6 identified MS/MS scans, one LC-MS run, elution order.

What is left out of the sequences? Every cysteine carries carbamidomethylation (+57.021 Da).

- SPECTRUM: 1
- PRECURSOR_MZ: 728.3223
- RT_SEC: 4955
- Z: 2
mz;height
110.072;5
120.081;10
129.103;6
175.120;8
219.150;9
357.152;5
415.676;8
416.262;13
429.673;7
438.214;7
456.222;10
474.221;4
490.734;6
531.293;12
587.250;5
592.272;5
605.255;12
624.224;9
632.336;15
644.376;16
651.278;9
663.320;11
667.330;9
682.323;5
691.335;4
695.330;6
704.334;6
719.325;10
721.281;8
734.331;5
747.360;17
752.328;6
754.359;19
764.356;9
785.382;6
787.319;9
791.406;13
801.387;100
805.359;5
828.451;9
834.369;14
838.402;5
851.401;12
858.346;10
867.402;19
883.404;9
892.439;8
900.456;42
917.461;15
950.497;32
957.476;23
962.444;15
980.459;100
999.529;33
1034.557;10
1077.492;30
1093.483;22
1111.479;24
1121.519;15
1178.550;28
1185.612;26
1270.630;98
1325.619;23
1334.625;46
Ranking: {"SEMLCTATNLCR": "90%"}
Precursor error: -1.1 ppm; Share of listed intensity explained: 4%; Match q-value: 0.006
Peaks accounted for: 175.120 (y1), 663.320 (y5), 1121.519 (b10), 719.325 (precursor-H2O(2+))
Likely co-fragmented peptide: HYCYPHFTCAVDTENIR (3+, m/z 728.32): 624.224 (b4), 632.336 (y5), 721.281 (b5), 747.360 (y6), 1077.492 (y9), 1178.550 (y10), 1325.619 (y11)

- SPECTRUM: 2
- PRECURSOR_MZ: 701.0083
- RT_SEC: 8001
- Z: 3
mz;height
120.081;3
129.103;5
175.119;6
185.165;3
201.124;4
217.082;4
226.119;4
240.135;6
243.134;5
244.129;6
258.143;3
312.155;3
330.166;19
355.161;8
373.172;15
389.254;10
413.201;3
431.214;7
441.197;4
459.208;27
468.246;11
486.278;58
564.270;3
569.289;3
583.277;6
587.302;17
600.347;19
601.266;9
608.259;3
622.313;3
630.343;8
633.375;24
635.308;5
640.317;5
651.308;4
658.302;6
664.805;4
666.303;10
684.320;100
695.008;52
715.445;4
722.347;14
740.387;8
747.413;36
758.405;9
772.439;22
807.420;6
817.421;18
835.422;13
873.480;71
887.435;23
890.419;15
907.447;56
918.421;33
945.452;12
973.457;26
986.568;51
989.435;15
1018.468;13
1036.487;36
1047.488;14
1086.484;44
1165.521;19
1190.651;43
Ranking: {"APHSIESLTEECNFPLTR": "99%"}
Precursor error: +4.0 ppm; Share of listed intensity explained: 33%; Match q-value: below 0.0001; Protein: TPR domain-containing protein (BN1205_096470, A0A125YM70)
Peaks accounted for: 175.119 (y1), 389.254 (y3), 633.375 (y5), 747.413 (y6), 907.447 (y7), 1036.487 (y8), 1165.521 (y9), 583.277 (y9(2+)), 635.308 (b6), 722.347 (b7), 835.422 (b8), 890.419 (y7-NH3), 1018.468 (y8-H2O), 817.421 (b8-H2O), 695.008 (precursor-H2O(3+)), 312.155 (internal-SIE-H2O), 330.166 (internal-SIE), 431.214 (internal-ESLT), 651.308 (internal-PHSIES), 120.081 (imm. F)
Likely co-fragmented peptide: LVGFITATPSQIR (2+, m/z 701.91): 600.347 (y5), 873.480 (y8), 986.568 (y9), 1190.651 (y11)

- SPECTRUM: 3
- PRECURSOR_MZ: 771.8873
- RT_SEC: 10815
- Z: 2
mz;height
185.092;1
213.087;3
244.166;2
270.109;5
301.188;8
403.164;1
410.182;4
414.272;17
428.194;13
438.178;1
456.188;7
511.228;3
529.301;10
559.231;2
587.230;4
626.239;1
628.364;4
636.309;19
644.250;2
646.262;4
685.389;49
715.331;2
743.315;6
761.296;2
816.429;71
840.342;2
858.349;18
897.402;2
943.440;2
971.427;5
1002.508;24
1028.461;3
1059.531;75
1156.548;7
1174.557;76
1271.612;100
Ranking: {"TGIPDGWMGVDIGPK": "99%"}
Precursor error: +3.4 ppm; Share of listed intensity explained: 88%; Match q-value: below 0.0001; Protein: Phosphoglycerate kinase (BN1205_009660, B9QI15)
Peaks accounted for: 244.166 (y2), 301.188 (y3), 414.272 (y4), 529.301 (y5), 628.364 (y6), 685.389 (y7), 816.429 (y8), 1002.508 (y9), 1059.531 (y10), 1174.557 (y11), 1271.612 (y12), 636.309 (y12(2+)), 1156.548 (y11-H2O), 897.402 (b9-H2O), 185.092 (internal-PD-CO), 213.087 (internal-PD), 270.109 (internal-PDG), 403.164 (internal-MGVD), 456.188 (internal-PDGW), 587.230 (internal-PDGWM), 644.250 (internal-PDGWMG)

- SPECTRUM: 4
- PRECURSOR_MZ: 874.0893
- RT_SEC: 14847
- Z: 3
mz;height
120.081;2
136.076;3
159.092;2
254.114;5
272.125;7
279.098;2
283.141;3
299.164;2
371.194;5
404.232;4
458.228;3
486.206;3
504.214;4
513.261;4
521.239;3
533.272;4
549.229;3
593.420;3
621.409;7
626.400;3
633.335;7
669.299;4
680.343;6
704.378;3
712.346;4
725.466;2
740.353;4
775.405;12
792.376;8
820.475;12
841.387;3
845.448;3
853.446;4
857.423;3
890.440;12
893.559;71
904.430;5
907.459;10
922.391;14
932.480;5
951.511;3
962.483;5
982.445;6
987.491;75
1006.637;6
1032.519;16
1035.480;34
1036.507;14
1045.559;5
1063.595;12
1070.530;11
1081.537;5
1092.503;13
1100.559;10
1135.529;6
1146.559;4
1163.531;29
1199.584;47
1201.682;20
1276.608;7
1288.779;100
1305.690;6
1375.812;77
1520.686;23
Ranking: {"GGWAYSHYIGAIDEIPDAAWQATK": "90%"}
Precursor error: +2.5 ppm; Share of listed intensity explained: 32%; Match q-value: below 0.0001
Peaks accounted for: 633.335 (y5), 704.378 (y6), 775.405 (y7), 890.440 (y8), 987.491 (y9), 1100.559 (y10), 922.391 (b8), 1035.480 (b9), 1092.503 (b10), 1163.531 (b11), 1276.608 (b12), 1520.686 (b14), 1135.529 (a11), 669.299 (internal-PDAAWQ), 136.076 (imm. Y), 159.092 (imm. W)

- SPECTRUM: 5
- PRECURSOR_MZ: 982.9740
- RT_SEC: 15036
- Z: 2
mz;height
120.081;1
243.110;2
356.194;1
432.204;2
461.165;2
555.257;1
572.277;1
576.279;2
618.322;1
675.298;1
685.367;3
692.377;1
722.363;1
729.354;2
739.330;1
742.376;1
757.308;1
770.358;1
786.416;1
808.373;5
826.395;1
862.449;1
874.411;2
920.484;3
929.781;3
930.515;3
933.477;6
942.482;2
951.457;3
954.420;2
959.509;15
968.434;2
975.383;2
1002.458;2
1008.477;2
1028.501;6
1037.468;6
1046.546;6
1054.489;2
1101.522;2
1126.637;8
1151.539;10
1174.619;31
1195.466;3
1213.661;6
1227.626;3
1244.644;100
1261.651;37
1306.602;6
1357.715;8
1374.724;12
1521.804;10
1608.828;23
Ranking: {"ESFDELPTSPPFSWVAR": "90%"}
Precursor error: +0.9 ppm; Share of listed intensity explained: 39%; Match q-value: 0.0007; Protein: Endoplasmic reticulum oxidoreductin, putative (BN1205_007390, V4YJ36)
Peaks accounted for: 862.449 (y7), 959.509 (y8), 1046.546 (y9), 1244.644 (y11), 1357.715 (y12), 942.482 (y8-NH3), 1227.626 (y11-NH3), 461.165 (b4-H2O), 120.081 (imm. F)

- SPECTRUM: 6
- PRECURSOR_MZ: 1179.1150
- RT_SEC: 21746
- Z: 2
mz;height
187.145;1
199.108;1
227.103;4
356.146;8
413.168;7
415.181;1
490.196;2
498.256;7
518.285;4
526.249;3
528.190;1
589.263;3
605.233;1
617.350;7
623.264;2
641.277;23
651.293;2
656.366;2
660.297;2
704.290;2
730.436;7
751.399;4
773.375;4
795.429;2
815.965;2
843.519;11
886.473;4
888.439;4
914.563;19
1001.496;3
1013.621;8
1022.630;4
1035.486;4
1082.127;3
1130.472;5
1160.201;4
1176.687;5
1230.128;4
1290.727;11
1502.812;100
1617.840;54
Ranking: {"TIPEEGIDPDNYVALLVEELK": "98%"}
Precursor error: +4.4 ppm; Share of listed intensity explained: 81%; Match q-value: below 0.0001; Protein: Adenosine/AMP deaminase domain-containing protein (BN1205_043570, B9Q017)
Peaks accounted for: 518.285 (y4), 617.350 (y5), 730.436 (y6), 843.519 (y7), 914.563 (y8), 1013.621 (y9), 1176.687 (y10), 1290.727 (y11), 1502.812 (y13), 1617.840 (y14), 187.145 (a2), 199.108 (internal-PE-CO), 227.103 (internal-PE), 356.146 (internal-PEE), 413.168 (internal-PEEG), 415.181 (internal-EGID), 490.196 (internal-PDNY), 526.249 (internal-PEEGI), 589.263 (internal-PDNYV), 641.277 (internal-PEEGID), 660.297 (internal-PDNYVA)

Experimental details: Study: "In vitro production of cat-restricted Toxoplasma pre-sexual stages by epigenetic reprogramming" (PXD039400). Species in the dataset: Homo sapiens and Toxoplasma gondii RH. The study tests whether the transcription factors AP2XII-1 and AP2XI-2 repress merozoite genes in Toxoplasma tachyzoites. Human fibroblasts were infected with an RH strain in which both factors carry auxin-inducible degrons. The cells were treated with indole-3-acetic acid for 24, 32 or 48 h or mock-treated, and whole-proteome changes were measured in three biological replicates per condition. Sample conditions: strain: RH AP2XII-1 mAID / AP2XI-2 mAID; material: infected human foreskin fibroblast cells; genotype: AP2XII-1 and AP2XI-2 conditional double knockdown (auxin-inducible degron); treatment: indole-3-acetic acid (AP2 depletion); time: 48 h; medium: DMEM with 10% fetal bovine serum. Proteins were proteolysed with trypsin. Measured on Q Exactive HF.